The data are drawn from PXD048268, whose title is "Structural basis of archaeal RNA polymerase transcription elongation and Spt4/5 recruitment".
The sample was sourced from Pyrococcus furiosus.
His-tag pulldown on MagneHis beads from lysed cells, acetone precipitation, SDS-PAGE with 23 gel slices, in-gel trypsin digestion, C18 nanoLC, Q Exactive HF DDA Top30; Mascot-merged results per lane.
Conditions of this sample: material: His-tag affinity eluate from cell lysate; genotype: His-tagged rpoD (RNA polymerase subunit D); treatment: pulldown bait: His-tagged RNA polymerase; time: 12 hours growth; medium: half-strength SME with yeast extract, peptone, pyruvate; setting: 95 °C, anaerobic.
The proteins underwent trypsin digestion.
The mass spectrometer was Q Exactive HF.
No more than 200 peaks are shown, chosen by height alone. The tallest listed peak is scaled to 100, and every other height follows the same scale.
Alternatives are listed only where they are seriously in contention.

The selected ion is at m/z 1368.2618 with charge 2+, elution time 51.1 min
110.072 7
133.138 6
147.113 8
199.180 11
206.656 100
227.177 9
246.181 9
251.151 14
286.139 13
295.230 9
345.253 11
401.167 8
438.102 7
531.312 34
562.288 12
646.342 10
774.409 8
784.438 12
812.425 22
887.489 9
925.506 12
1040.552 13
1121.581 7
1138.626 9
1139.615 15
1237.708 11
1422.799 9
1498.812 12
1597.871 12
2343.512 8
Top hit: LIGYDIHLNVVLANAELLQDGEVVK - secure
PTMs: none
Calculated mass: 2734.4905 Da
Precursor error: +6.8 ppm
Share of listed intensity explained: 61%
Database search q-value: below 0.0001
Taxon: Pyrococcus furiosus
Neutral mass: 2734.509 Da
Assignments: 110.072 = H immonium; 147.113 = y1; 199.180 = a2; 227.177 = b2; 246.181 = y2; 251.151 = internal IH; 286.139 = internal GEV; 345.253 = y3; 401.167 = internal DGEV; 531.312 = y5; 562.288 = b5; 646.342 = y6; 774.409 = y7; 784.438 = a7; 812.425 = b7; 887.489 = y8; 925.506 = b8; 1121.581 = b10-NH3; 1138.626 = b10; 1237.708 = b11; 1498.812 = y14; 1597.871 = y15